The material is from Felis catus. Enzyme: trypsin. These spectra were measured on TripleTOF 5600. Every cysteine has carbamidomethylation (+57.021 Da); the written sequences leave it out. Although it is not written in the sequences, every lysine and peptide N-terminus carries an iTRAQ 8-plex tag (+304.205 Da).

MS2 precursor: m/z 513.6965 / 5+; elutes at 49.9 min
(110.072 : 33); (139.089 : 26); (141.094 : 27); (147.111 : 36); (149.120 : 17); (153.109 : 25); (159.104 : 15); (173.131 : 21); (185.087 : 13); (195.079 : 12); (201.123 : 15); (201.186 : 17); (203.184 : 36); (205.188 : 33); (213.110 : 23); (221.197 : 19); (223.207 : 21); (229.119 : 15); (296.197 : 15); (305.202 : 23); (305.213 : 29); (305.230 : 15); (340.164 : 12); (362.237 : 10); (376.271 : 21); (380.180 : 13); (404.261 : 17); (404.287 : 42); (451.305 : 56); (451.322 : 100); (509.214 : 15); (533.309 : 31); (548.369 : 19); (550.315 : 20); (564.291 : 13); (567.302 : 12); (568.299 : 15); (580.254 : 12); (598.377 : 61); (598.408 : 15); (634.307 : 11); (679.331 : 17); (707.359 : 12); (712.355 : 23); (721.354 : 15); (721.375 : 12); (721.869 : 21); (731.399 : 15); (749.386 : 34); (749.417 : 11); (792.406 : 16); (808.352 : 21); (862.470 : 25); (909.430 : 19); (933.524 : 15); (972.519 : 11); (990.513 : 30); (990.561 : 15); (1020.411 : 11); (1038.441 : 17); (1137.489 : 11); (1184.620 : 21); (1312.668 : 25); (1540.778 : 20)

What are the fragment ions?
451.322 [y1], 598.377 [y2], 404.287 [b1], 749.386 [b4], 862.470 [b5], 933.524 [b6], 990.561 [b7], 1184.620 [b9], 1312.668 [b10], 721.375 [b11++], 1540.778 [b12], 731.399 [b4-H2O], 972.519 [b7-H2O], 712.355 [b11-H2O++], 110.072 [H immonium], 305.213 [whole tag]

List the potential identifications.
VETDLAGHGQEVLISLFK
Probability: 99%

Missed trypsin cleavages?
It has none.

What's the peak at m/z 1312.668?
Peak at m/z 1312.668, assigned b10: the first 10 residues (VETDLAGHGQ), charge 1+.

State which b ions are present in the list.
b1, b4, b5, b6, b7, b9, b10, b11 and b12.